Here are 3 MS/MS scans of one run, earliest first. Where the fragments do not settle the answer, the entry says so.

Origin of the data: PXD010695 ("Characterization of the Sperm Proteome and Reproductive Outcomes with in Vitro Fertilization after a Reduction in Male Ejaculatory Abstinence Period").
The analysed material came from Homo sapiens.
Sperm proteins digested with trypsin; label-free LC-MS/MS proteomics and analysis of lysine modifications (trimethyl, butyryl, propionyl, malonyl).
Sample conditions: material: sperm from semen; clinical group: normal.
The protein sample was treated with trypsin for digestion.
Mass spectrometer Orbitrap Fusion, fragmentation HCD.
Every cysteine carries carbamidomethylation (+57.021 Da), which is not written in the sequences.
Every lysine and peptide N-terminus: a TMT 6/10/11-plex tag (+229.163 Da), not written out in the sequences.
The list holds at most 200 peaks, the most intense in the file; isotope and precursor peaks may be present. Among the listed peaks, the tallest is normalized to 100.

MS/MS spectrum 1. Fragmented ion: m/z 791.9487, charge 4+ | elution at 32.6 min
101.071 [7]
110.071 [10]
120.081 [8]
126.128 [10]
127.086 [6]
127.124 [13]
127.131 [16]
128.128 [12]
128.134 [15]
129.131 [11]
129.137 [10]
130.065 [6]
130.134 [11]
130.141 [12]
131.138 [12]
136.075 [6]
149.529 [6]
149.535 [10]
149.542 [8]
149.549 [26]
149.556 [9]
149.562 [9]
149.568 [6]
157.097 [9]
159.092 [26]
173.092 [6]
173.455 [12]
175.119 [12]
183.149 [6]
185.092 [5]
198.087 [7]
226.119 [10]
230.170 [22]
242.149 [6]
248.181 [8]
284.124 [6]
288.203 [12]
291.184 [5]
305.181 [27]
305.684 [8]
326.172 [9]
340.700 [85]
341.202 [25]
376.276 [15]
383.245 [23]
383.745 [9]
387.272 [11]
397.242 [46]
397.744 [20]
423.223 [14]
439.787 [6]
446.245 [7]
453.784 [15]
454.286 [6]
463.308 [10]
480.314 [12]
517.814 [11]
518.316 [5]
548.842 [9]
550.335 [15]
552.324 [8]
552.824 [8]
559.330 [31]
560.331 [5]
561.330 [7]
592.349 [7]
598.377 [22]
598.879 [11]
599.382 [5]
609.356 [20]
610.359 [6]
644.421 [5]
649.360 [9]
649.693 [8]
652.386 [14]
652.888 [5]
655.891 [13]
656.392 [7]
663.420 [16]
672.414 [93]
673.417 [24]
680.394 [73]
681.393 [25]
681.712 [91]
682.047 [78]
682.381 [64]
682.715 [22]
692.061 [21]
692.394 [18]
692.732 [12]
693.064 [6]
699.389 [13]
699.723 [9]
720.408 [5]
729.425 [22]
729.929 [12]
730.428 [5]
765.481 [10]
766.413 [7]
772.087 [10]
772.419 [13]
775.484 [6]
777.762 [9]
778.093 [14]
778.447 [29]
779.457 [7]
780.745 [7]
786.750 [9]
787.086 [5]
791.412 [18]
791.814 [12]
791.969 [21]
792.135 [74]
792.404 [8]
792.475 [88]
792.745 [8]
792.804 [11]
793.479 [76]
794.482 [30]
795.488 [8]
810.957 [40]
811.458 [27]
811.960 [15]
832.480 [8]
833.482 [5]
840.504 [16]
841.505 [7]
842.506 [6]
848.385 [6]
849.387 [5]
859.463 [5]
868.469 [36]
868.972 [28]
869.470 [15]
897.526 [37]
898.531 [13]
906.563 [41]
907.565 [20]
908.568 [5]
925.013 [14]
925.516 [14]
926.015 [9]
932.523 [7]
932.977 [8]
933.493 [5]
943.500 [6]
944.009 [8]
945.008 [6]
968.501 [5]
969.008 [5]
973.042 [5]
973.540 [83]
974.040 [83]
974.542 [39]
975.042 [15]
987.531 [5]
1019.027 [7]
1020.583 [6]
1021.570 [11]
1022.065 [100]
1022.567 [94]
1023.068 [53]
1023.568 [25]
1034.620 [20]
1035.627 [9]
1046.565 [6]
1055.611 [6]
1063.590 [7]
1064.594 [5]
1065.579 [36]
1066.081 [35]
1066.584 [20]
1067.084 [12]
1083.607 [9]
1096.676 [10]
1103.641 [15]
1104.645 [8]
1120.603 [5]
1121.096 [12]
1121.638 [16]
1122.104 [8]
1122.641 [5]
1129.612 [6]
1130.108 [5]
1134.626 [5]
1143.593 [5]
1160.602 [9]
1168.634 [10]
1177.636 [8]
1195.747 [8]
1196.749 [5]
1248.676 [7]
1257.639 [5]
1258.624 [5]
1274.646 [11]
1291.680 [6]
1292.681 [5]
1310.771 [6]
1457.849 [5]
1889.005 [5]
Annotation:
| m/z | ion |
|---|---|
| 376.276 | y1 +K |
| 463.308 | y2 +S |
| 592.349 | y3 +E |
| 1096.676 | y5 +FK |
| 548.842 | y5²⁺ |
| 1195.747 | y6 +V |
| 598.377 | y6²⁺ |
| 1310.771 | y7 +D |
| 655.891 | y7²⁺ |
| 1457.849 | y8 +F |
| 729.425 | y8²⁺ |
| 810.957 | y9²⁺ +Y |
| 868.469 | y10²⁺ +D |
| 925.013 | y11²⁺ +I |
| 973.540 | y12²⁺ +P |
| 649.360 | y12³⁺ |
| 1022.065 | y13²⁺ +P |
| 681.712 | y13³⁺ |
| 1065.579 | y14²⁺ +S |
| 1129.612 | y15²⁺ +Q |
| 480.314 | b2 +IH |
| 609.356 | b3 +E |
| 305.181 | b3²⁺ |
| 680.394 | b4 +A |
| 340.700 | b4²⁺ |
| 397.242 | b5²⁺ +I |
| 906.563 | b6 +I |
| 453.784 | b6²⁺ |
| 1034.620 | b7 +Q |
| 517.814 | b7²⁺ |
| 561.330 | b8²⁺ +S |
| 859.463 | y10-H2O²⁺ |
| 1120.603 | y15-H2O²⁺ |
| 1121.096 | y15-NH3²⁺ |
| 1177.636 | y16-NH3²⁺ |
| 1103.641 | b8-H2O |
| 552.324 | b8-H2O²⁺ |
| 157.097 | internal SP-CO |
| 185.092 | internal SP |
| 242.149 | internal IQ |
| 326.172 | internal PID |
| 423.223 | internal PPID |
| 101.071 | Q immonium |
| 110.071 | H immonium |
| 120.081 | F immonium |
| 136.075 | Y immonium |
| 230.170 | tag ion |
| 126.128 | tag reporter |
| 127.124 | tag reporter |
| 127.131 | tag reporter |
| 128.128 | tag reporter |
| 128.134 | tag reporter |
| 129.131 | tag reporter |
| 129.137 | tag reporter |
| 130.134 | tag reporter |
| 130.141 | tag reporter |
| 131.138 | tag reporter |
| 305.684 | b3²⁺ M+1 |
| 341.202 | b4²⁺ M+1 |
| 397.744 | b5²⁺ M+1 |
| 454.286 | b6²⁺ M+1 |
| 518.316 | b7²⁺ M+1 |
| 552.824 | b8-H2O²⁺ M+1 |
| 598.879 | y6²⁺ M+1 |
| 599.382 | y6²⁺ M+2 |
| 610.359 | b3 M+1 |
| 649.693 | y12³⁺ M+1 |
| 656.392 | y7²⁺ M+1 |
| 681.393 | b4 M+1 |
| 682.047 | y13³⁺ M+1 |
| 682.381 | y13³⁺ M+2 |
| 682.715 | y13³⁺ M+3 |
| 729.929 | y8²⁺ M+1 |
| 730.428 | y8²⁺ M+2 |
| 811.458 | y9²⁺ M+1 |
| 811.960 | y9²⁺ M+2 |
| 868.972 | y10²⁺ M+1 |
| 869.470 | y10²⁺ M+2 |
| 907.565 | b6 M+1 |
| 908.568 | b6 M+2 |
| 925.516 | y11²⁺ M+1 |
| 926.015 | y11²⁺ M+2 |
| 974.040 | y12²⁺ M+1 |
| 974.542 | y12²⁺ M+2 |
| 975.042 | y12²⁺ M+3 |
| 1022.567 | y13²⁺ M+1 |
| 1023.068 | y13²⁺ M+2 |
| 1023.568 | y13²⁺ M+3 |
| 1035.627 | b7 M+1 |
| 1066.081 | y14²⁺ M+1 |
| 1066.584 | y14²⁺ M+2 |
| 1067.084 | y14²⁺ M+3 |
| 1104.645 | b8-H2O M+1 |
| 1130.108 | y15²⁺ M+1 |
| 1196.749 | y6 M+1 |
Proposed sequence: IHEAIIQSPPIDYFDVFKESK with an M+1 precursor [99%]
Intensity explained: 60%
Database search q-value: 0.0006
Neutral mass: 3163.766 Da (M+1 peak)

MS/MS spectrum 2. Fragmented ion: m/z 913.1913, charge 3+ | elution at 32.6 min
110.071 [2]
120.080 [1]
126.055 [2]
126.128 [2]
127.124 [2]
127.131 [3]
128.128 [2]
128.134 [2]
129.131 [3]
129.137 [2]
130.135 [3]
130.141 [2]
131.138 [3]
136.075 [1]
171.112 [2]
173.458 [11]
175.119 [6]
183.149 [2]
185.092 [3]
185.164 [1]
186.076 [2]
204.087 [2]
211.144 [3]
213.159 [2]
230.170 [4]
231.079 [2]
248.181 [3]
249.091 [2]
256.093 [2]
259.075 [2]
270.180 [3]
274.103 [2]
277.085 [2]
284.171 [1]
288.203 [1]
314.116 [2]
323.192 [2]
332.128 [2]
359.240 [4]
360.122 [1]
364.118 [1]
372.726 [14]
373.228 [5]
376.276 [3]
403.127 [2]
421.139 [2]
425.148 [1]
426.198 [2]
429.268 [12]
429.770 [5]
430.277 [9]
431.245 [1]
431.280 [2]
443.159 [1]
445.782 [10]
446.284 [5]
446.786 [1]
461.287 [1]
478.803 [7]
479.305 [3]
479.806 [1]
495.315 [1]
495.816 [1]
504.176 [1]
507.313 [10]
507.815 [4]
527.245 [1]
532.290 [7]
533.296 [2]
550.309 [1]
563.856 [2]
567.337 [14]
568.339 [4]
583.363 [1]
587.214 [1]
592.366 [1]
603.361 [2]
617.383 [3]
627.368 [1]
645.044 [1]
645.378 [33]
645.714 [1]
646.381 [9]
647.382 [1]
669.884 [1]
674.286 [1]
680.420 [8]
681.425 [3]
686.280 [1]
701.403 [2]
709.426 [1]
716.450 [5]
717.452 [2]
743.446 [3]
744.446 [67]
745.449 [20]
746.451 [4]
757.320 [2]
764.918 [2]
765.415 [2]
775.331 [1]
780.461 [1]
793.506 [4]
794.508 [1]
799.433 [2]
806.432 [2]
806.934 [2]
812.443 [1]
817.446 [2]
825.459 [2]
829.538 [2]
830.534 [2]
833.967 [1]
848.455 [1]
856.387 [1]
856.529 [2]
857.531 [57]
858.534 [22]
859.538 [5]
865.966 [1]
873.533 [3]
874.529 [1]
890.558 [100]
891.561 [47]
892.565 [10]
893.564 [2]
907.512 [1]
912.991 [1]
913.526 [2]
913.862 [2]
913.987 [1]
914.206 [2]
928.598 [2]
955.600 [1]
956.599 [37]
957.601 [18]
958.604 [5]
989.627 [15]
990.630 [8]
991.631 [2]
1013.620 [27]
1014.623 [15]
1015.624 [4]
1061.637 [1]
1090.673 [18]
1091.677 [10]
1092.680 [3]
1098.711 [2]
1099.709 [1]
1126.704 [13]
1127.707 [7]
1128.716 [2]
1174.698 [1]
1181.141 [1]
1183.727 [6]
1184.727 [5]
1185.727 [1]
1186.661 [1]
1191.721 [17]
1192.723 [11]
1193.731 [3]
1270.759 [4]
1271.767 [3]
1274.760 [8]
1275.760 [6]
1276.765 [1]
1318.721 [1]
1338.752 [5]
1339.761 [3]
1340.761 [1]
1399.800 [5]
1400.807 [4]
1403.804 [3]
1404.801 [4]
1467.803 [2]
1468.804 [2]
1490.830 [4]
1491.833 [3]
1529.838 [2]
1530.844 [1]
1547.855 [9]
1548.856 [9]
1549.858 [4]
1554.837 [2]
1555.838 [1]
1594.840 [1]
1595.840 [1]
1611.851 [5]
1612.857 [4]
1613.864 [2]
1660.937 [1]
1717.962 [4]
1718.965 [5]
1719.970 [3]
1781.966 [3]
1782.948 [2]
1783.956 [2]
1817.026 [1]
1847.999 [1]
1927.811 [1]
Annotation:
| m/z | ion |
|---|---|
| 175.119 | y1 +R |
| 288.203 | y2 +I |
| 359.240 | y3 +A |
| 430.277 | y4 +A |
| 567.337 | y5 +H |
| 284.171 | y5²⁺ |
| 680.420 | y6 +L |
| 793.506 | y7 +L |
| 890.558 | y8 +P |
| 445.782 | y8²⁺ |
| 989.627 | y9 +V |
| 495.315 | y9²⁺ |
| 1090.673 | y10 +T |
| 1191.721 | y11 +T |
| 431.245 | b3 +SGG |
| 550.309 | y5-NH3 |
| 873.533 | y8-NH3 |
| 1174.698 | y11-NH3 |
| 1847.999 | y18-NH3 |
| 256.093 | internal GSE-H2O |
| 270.180 | internal LVG |
| 274.103 | internal GSE |
| 461.287 | internal PLLH |
| 603.361 | internal PLLHAA |
| 110.071 | H immonium |
| 230.170 | tag ion |
| 126.128 | tag reporter |
| 127.124 | tag reporter |
| 127.131 | tag reporter |
| 128.128 | tag reporter |
| 128.134 | tag reporter |
| 129.131 | tag reporter |
| 129.137 | tag reporter |
| 130.135 | tag reporter |
| 130.141 | tag reporter |
| 131.138 | tag reporter |
| 431.280 | y4 M+1 |
| 446.284 | y8²⁺ M+1 |
| 446.786 | y8²⁺ M+2 |
| 495.816 | y9²⁺ M+1 |
| 568.339 | y5 M+1 |
| 681.425 | y6 M+1 |
| 794.508 | y7 M+1 |
| 874.529 | y8-NH3 M+1 |
| 891.561 | y8 M+1 |
| 892.565 | y8 M+2 |
| 893.564 | y8 M+3 |
| 990.630 | y9 M+1 |
| 991.631 | y9 M+2 |
| 1091.677 | y10 M+1 |
| 1092.680 | y10 M+2 |
| 1192.723 | y11 M+1 |
| 1193.731 | y11 M+2 |
Proposed sequence: SGGNLVLVGLGSEMTTVPLLHAAIR with an M+3 precursor [95%]
Intensity explained: 35%
Neutral mass: 2736.552 Da (M+3 peak)

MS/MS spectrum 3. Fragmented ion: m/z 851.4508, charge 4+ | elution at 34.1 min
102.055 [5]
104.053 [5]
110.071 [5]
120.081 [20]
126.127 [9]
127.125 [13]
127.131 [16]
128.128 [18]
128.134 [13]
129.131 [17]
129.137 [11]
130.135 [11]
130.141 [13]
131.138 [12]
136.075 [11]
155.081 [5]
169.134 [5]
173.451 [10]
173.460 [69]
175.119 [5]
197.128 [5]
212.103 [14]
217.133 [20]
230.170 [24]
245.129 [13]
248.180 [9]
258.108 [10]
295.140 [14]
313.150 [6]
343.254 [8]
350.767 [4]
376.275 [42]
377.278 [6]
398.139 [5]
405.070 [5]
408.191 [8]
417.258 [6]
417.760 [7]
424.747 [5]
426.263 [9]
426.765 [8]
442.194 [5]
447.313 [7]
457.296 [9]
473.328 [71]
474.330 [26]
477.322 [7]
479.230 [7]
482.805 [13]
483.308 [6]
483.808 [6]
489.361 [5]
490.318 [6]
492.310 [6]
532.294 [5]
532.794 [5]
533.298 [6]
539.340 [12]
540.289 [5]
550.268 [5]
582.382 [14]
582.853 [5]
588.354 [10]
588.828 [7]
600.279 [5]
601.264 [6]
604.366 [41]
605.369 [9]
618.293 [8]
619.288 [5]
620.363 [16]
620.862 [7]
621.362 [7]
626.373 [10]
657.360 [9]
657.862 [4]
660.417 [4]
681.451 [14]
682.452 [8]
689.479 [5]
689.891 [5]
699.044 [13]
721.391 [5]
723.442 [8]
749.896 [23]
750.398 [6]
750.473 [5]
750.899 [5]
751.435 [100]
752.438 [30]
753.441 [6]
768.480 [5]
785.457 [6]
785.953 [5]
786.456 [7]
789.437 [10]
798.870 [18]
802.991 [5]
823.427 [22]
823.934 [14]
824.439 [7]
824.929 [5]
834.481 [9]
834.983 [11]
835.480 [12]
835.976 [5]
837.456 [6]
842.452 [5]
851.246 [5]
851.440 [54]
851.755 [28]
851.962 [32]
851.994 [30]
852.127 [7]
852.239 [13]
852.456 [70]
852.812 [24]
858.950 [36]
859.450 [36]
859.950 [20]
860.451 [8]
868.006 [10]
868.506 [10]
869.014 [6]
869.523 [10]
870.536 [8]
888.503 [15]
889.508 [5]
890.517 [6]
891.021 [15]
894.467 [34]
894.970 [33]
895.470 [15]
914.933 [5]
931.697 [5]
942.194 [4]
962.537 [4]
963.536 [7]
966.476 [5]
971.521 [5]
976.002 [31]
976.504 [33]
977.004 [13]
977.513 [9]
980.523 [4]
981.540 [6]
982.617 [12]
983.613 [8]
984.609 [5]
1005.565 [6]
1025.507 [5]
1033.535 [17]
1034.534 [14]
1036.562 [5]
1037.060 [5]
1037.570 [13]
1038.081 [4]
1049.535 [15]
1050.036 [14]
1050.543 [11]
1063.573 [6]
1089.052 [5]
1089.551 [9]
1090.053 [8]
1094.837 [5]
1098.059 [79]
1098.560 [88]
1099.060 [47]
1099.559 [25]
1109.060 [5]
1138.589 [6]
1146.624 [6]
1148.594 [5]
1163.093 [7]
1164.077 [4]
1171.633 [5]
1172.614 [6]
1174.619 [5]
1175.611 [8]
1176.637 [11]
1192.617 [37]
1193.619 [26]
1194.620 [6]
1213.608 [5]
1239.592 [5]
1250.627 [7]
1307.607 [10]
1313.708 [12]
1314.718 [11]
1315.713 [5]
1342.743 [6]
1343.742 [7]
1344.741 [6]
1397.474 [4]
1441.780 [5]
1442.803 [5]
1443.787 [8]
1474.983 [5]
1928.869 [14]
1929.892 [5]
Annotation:
| m/z | ion |
|---|---|
| 376.275 | y1 +K |
| 473.328 | y2 +P |
| 588.354 | y3 +D |
| 1033.535 | y8 |
| 1146.624 | y9 +I |
| 1342.743 | y11 +PV |
| 343.254 | b1 +L |
| 582.382 | b4 +PAA |
| 681.451 | b5 +V |
| 768.480 | b6 +S |
| 869.523 | b7 +T |
| 982.617 | b8 +L |
| 1441.780 | b12 |
| 750.473 | b6-H2O |
| 102.055 | E immonium |
| 104.053 | M immonium |
| 120.081 | F immonium |
| 230.170 | tag ion |
| 126.127 | tag reporter |
| 127.125 | tag reporter |
| 127.131 | tag reporter |
| 128.128 | tag reporter |
| 128.134 | tag reporter |
| 129.131 | tag reporter |
| 129.137 | tag reporter |
| 130.135 | tag reporter |
| 130.141 | tag reporter |
| 131.138 | tag reporter |
| 377.278 | y1 M+1 |
| 474.330 | y2 M+1 |
| 682.452 | b5 M+1 |
| 983.613 | b8 M+1 |
| 984.609 | b8 M+2 |
| 1034.534 | y8 M+1 |
| 1343.742 | y11 M+1 |
| 1344.741 | y11 M+2 |
Proposed sequence: LPAAVSTLQEMAPGTTFN(+0.98)PVIGDSSVDPK with an M+1 precursor [75%]; or LPAAVSTLQEMAPGTTFNPVIGDSSVDPK with an M+2 precursor [15%]
The 1 Da shift has two readings: isotope or deamidation.
Neutral mass: 3401.774 Da (M+1 peak)